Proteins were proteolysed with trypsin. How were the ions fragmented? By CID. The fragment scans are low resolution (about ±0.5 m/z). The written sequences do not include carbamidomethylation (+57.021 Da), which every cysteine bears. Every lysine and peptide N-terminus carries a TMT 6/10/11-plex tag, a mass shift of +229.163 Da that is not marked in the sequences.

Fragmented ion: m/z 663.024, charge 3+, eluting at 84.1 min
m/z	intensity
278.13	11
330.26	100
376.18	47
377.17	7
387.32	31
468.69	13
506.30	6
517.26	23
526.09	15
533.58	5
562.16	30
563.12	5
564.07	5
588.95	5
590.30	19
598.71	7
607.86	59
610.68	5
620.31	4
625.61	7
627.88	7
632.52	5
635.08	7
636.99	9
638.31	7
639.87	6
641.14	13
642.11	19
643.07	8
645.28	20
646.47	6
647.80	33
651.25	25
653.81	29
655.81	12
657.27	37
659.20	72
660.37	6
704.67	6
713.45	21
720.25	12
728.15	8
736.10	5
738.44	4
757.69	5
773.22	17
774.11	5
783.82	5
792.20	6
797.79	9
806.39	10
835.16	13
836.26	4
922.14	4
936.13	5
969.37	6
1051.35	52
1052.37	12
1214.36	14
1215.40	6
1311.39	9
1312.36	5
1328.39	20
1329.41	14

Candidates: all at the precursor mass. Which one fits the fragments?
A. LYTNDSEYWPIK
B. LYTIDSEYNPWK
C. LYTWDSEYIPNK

Option B, LYTIDSEYNPWK.

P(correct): 99%
Annotation:
y3++	330.26
y1	376.18
y1 isotope	377.17
y4++	387.32
y5++	468.69
b2	506.30
b7-H2O++	517.26
b7++	526.09
y2	562.16
y2 isotope	563.12
b8-H2O++	598.71
b8++	607.86
y3-H2O	641.14
y3-NH3	642.11
y3-NH3 isotope	643.07
b9-H2O++	655.81
parent-H2O+++	657.27
y3	659.20
y3 isotope	660.37
b10++	713.45
b4	720.25
y4	773.22
y4 isotope	774.11
b11++	806.39
b5	835.16
b5 isotope	836.26
b6	922.14
y5	936.13
b7	1051.35
b7 isotope	1052.37
b8	1214.36
b8 isotope	1215.40
b9	1328.39
b9 isotope	1329.41